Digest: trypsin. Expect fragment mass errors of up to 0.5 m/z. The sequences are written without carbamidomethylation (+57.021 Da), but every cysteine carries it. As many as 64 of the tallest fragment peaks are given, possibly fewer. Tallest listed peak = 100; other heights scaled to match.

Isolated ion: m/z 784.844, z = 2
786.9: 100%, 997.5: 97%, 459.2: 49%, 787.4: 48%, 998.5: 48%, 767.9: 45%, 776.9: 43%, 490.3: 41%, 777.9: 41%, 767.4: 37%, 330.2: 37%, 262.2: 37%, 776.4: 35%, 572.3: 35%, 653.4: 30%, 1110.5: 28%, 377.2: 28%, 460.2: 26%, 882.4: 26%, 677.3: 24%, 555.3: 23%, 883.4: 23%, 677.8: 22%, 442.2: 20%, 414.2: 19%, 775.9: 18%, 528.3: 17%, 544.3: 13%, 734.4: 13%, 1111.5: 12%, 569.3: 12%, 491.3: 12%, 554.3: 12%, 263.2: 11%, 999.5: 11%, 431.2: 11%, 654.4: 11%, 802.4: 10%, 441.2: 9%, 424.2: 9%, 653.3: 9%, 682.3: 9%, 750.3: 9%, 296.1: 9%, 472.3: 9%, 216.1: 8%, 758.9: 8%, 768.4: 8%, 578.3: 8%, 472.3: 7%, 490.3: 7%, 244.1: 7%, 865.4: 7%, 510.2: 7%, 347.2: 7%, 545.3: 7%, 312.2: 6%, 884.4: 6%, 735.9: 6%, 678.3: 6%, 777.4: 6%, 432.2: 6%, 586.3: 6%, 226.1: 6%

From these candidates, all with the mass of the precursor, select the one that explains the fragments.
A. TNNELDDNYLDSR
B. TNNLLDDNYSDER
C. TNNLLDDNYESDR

A (TNNELDDNYLDSR). Series b and y, matched ions: 17 for A, 4 for B and 5 for C.

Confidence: firm
Marked peaks:
| m/z | ion |
|---|---|
| 262.2 | y2 |
| 377.2 | y3 |
| 490.3 | y4 |
| 653.4 | y5 |
| 767.4 | y6 |
| 882.4 | y7 |
| 997.5 | y8 |
| 1110.5 | y9 |
| 677.3 | y11(2+) |
| 734.4 | y12(2+) |
| 216.1 | b2 |
| 330.2 | b3 |
| 459.2 | b4 |
| 572.3 | b5 |
| 802.4 | b7 |
| 244.1 | y2-H2O |
| 472.3 | y4-H2O |
| 750.3 | y6-NH3 |
| 865.4 | y7-NH3 |
| 312.2 | b3-H2O |
| 441.2 | b4-H2O |
| 442.2 | b4-NH3 |
| 554.3 | b5-H2O |
| 555.3 | b5-NH3 |
| 431.2 | a4 |
| 544.3 | a5 |
| 775.9 | precursor-H2O(2+) |
| 491.3 | y4 iso1 |
| 654.4 | y5 iso1 |
| 998.5 | y8 iso1 |
| 1111.5 | y9 iso1 |